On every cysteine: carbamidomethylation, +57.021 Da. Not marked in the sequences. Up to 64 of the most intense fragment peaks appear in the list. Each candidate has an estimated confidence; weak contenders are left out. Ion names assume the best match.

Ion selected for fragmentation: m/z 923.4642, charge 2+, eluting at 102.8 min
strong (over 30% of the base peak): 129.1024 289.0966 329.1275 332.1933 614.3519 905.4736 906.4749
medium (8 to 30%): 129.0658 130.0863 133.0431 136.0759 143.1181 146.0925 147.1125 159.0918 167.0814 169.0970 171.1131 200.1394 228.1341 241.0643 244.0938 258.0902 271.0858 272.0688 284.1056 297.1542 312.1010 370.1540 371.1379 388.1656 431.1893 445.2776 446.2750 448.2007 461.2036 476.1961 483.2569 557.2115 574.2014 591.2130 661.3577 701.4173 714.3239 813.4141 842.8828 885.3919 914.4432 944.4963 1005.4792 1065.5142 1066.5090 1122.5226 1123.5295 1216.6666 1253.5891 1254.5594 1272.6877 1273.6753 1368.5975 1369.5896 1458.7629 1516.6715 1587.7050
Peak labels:
| m/z | ion |
|---|---|
| 133.04 | immonium C(cam) |
| 159.09 | immonium W |
| 271.09 | b2-H2O |
| 272.07 | b2-NH3 |
| 289.10 | b2 |
| 370.15 | b3-H2O |
| 371.14 | b3-NH3 |
| 388.17 | b3 |
| 557.21 | b4-NH3 |
| 701.42 | y7 |
| 714.32 | b12-H2O++ |
| 885.39 | b7-NH3 |
| 914.44 | precursor-H2O++ |
| 944.50 | y9 |
| 1272.69 | y12 |
| 1458.76 | y13 |
Shortlist:
- QCVWTNINEGKDVGLI, probable, 90%
Modifications: only the fixed ones; Molecular formula: C80H128N22O26S; Theoretical neutral mass: 1844.9091 Da; Mass error: +2.6 ppm; Matched intensity: 24%; Backbone bonds with an ion: 5 of 15; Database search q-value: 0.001; Taxon: Nematostella vectensis; Observed mass: 1844.914 Da; Peptide ends: one end was not made by the enzyme

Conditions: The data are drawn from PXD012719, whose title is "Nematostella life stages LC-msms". Species: Nematostella vectensis. For digestion, trypsin was used. Instrument: Q Exactive; fragmentation: HCD.